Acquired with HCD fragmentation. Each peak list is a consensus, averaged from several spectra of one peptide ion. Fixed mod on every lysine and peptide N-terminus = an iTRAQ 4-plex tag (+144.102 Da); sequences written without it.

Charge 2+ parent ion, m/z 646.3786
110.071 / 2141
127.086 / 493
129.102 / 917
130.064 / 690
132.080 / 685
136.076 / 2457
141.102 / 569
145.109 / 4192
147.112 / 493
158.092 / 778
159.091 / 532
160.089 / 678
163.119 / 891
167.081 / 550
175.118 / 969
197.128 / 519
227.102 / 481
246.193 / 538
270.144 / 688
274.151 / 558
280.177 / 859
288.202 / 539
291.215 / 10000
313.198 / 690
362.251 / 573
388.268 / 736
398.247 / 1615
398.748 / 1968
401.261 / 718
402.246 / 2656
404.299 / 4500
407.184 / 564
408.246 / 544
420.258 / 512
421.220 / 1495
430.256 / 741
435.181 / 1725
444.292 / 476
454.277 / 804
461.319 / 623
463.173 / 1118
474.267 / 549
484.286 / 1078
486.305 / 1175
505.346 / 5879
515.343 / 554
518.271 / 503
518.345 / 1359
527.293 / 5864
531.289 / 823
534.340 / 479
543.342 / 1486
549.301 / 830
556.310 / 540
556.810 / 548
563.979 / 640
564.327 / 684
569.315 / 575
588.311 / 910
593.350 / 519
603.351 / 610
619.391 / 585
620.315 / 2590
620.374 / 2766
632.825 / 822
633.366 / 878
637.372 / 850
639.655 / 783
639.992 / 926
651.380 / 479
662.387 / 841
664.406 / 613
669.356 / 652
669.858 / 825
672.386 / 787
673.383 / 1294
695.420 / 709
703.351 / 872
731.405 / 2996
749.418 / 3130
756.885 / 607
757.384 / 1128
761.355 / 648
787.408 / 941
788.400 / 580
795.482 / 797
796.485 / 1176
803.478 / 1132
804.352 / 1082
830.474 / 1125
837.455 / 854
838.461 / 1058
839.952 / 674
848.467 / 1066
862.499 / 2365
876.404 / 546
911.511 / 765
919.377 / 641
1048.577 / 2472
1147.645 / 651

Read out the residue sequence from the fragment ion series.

At charge 2+, a precursor m/z of 646.3786 gives a neutral mass of 1290.743 Da.

y ions in order from the C-terminus, measured from water plus a proton (19.018):
y1 291.215: +272.197 = K(+144.10)
y2 404.299: +113.084 = L/I
y3 505.346: +101.047 = T
y4 620.374: +115.028 = D
y5 749.418: +129.044 = E
y6 862.499: +113.081 = L/I
y7 1048.577: +186.078 = W
Beyond the last y ion, up to the whole peptide (MH+): 243.17 = V with the terminal +144.10

b ladder from the N-terminus, baseline proton = 1.007:
b2 430.256: +429.249 = possibly E + R, or V + W, after taking off the terminal +144.10 (order not shown)
b3 543.342: +113.086 = L/I
b4 672.386: +129.044 = E
b5 787.408: +115.022 = D
The whole peptide (MH+ - H2O) lies 486.33 above the last b ion, matching a gap (residues unknown)

The match is the peptide VWIEDTLK. Its calculated mass is 1290.743 Da. The steps do not tell L from I, so the letters chosen there are not shown by the ladders.

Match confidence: confident
Fragment ions: y1 (291.215), y3 (505.346), y2 (404.299), intact tag (145.109), y5 (749.418), y5-H2O (731.405), y4 (620.374), y7 (1048.577), y6 (862.499), b3 (543.342), b5 (787.408), prec-H2O^2+ (637.372), b4 (672.386), b2 (430.256), y4-NH3 (603.351), b5 iso1 (788.400), a3 (515.343), imm. W (159.091)